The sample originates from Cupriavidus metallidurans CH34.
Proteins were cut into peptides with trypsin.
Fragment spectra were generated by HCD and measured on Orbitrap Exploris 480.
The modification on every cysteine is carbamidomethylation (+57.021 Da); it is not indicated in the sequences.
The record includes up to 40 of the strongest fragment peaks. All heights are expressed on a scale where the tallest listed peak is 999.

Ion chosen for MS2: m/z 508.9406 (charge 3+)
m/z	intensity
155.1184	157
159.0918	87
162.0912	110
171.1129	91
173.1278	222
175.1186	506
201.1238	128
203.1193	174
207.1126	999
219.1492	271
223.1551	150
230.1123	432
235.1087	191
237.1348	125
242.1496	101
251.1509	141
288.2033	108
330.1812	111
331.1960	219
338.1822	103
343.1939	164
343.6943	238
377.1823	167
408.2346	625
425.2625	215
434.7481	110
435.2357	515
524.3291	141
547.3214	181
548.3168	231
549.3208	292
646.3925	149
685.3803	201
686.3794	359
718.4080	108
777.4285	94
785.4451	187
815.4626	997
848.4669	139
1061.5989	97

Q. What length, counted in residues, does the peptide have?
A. Peptide length = 13 residues.

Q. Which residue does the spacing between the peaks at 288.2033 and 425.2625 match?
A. A gap of 137.0592 fits histidine (H), residue mass 137.0589.

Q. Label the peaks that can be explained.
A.
- 207.1126: a2
- 815.4626: y7
- 408.2346: y7++
- 175.1186: y1
- 230.1123: int. TQ
- 331.1960: y5++
- 425.2625: y3
- 235.1087: b2
- 377.1823: int. FTQ
- 223.1551: int. HL-CO
- 524.3291: y4
- 251.1509: int. HL
- 237.1348: int. HV
- 288.2033: y2
- 718.4080: y6
- 1061.5989: y9

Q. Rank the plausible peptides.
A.
* SFTQFVPGHVHLR - 0.99